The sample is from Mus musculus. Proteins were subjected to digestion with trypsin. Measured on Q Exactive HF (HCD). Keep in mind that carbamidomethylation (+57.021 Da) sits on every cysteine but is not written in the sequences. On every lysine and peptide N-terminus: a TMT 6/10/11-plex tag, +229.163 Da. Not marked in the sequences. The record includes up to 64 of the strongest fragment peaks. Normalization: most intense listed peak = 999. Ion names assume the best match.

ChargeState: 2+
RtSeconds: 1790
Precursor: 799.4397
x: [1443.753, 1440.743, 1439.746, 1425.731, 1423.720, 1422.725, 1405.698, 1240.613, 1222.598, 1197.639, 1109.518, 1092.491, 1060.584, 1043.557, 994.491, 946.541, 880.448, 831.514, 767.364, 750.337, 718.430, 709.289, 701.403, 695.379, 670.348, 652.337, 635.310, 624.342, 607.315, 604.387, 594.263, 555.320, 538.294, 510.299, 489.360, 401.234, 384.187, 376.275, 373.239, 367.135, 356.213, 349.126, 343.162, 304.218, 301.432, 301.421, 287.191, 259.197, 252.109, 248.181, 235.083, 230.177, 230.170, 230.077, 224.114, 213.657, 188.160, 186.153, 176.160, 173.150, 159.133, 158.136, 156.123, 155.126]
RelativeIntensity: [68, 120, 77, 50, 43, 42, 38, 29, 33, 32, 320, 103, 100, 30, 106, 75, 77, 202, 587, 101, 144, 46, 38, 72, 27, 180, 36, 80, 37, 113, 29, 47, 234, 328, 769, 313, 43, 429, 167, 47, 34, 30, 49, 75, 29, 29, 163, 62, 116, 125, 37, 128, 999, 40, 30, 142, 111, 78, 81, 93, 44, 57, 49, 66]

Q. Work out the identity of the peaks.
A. [(376.275, "y1"), (489.360, "y2"), (604.387, "y3"), (718.430, "y4"), (831.514, "y5"), (946.541, "y6"), (1060.584, "y7"), (1197.639, "y8"), (287.191, "b1"), (401.234, "b2"), (538.294, "b3"), (652.337, "b4"), (767.364, "b5"), (384.187, "b5^2+"), (880.448, "b6"), (994.491, "b7"), (1109.518, "b8"), (1222.598, "b9"), (701.403, "y4-17"), (1043.557, "y7-17"), (635.310, "b4-17"), (750.337, "b5-17"), (1092.491, "b8-17"), (259.197, "a1"), (373.239, "a2"), (510.299, "a3"), (624.342, "a4"), (224.114, "int NH-28"), (230.077, "int ND"), (252.109, "int NH"), (343.162, "int NDL"), (367.135, "int HND"), (230.170, "tag ion")]

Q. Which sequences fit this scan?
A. GNHNDLNDLK - firm

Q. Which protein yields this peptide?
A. Laminin subunit alpha-2 (Lama2, Q60675), residues 1986 to 1995.

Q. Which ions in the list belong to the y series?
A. y1, y2, y3, y4, y5, y6, y7 and y8.

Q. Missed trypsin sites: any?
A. No site was missed.

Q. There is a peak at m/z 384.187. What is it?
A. For m/z 384.187, the assignment is b5^2+: the first 5 residues (GNHND), charge 2+.